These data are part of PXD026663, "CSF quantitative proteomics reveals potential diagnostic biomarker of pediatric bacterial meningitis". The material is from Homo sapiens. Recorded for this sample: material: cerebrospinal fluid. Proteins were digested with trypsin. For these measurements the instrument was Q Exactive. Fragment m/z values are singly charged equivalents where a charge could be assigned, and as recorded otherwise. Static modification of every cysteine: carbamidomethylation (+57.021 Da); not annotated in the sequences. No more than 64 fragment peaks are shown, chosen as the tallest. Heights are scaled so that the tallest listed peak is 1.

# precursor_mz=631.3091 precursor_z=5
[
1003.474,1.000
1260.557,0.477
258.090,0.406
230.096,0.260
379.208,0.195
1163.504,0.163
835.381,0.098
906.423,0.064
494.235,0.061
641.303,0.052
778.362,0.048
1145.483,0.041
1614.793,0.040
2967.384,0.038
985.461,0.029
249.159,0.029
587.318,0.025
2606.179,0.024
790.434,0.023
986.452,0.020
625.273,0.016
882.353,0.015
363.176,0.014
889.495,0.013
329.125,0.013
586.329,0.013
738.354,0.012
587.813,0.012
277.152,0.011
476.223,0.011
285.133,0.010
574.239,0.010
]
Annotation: y7 (790.43), y8 +V (889.50), y10++ +FH (587.32), y24 (2967.38), b21 (2606.18)
Candidate sequences:
1) GKW[Trp->Kynurenin]ERPFEVKDTEEEDFHVDQVTTVK (very low)